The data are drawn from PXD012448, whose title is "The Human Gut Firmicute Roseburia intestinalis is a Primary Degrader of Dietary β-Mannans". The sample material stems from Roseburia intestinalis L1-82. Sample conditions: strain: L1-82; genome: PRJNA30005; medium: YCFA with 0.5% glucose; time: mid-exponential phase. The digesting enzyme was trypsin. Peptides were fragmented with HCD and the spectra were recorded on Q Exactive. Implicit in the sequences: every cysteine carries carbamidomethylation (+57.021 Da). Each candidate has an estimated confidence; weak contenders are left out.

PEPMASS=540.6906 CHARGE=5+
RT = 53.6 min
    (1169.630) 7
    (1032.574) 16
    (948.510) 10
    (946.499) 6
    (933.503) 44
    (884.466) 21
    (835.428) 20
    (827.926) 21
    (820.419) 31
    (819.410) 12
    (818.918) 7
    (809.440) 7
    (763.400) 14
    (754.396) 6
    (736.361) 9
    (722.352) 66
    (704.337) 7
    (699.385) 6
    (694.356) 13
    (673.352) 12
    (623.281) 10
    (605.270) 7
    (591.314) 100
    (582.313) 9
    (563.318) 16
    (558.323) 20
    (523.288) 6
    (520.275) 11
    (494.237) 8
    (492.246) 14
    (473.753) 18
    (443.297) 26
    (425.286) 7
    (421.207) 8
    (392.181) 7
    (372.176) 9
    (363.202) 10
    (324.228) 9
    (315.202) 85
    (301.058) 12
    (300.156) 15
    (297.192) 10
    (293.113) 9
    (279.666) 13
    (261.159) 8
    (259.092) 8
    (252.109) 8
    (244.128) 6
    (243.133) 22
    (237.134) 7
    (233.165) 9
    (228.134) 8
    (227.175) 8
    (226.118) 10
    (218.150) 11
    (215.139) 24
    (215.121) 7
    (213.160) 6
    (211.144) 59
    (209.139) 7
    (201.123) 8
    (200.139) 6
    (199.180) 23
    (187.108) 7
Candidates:
- KYEVAMPIIEEINHVLFDDKPAK (99%)
Theoretical neutral mass: 2698.4040 Da
Share of listed intensity explained: 85%
Measured neutral mass: 2698.417 Da
Stretches of unproven order: K1-E3, E11-N13, A22-K23
Fragment matches: {"218.150": "y2 +AK", "315.202": "y3 +P", "443.297": "y4 +K", "558.323": "y5 +D", "279.666": "y5^2+", "673.352": "y6 +D", "820.419": "y7 +F", "933.503": "y8 +L", "1032.574": "y9 +V", "1169.630": "y10 +H", "763.400": "y13^2+ +EIN", "827.926": "y14^2+ +E", "884.466": "y15^2+ +I", "421.207": "b3 +KYE", "520.275": "b4 +V", "591.314": "b5 +A", "722.352": "b6 +M", "819.410": "b7 +P", "523.288": "b9^2+ +II", "200.139": "y2-H2O", "201.123": "y2-NH3", "297.192": "y3-H2O", "425.286": "y4-H2O", "754.396": "y13-H2O^2+", "818.918": "y14-H2O^2+", "704.337": "b6-H2O", "563.318": "a5", "694.356": "a6", "199.180": "int(II-CO)", "209.139": "int(HV-CO)", "211.144": "int(PI)", "213.160": "int(VL)", "215.139": "int(IE-CO)", "227.175": "int(II)", "228.134": "int(IN)", "233.165": "int(LF-CO)", "237.134": "int(HV)", "243.133": "int(IE)", "244.128": "int(DK)", "252.109": "int(NH)", "259.092": "int(EE)", "261.159": "int(LF)", "293.113": "int(YE)", "300.156": "int(EVA)", "324.228": "int(PII)", "372.176": "int(IEE)", "392.181": "int(YEV)", "494.237": "int(EINH)", "582.313": "int(PIIEE)"}